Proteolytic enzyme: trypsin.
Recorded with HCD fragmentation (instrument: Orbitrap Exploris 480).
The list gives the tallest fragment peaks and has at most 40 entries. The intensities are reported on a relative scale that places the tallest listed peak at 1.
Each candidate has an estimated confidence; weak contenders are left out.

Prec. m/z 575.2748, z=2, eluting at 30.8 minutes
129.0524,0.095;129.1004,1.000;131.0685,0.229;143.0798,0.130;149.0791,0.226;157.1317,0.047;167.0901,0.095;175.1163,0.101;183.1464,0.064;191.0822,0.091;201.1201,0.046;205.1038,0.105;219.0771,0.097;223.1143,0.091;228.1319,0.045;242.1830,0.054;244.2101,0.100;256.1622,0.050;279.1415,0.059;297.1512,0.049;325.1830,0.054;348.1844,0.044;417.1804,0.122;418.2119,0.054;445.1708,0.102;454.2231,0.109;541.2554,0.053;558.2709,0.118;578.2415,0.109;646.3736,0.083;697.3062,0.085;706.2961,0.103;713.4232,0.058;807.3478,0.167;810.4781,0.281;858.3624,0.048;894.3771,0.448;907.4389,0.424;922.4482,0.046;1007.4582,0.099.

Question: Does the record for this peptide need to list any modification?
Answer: Yes, it is modified: carbamidomethylation on C7.

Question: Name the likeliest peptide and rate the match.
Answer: {"AALSTQC[Carbamidomethyl]GWR": "99%"}

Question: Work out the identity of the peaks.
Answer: 894.3771 -> y7; 807.3478 -> y6; 143.0798 -> b2; 578.2415 -> y4; 706.2961 -> y5; 175.1163 -> y1; 1007.4582 -> y8; 325.1830 -> b4-18; 418.2119 -> y3; 256.1622 -> b3

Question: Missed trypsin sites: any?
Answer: No missed cleavages.

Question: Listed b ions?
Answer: b2 and b3.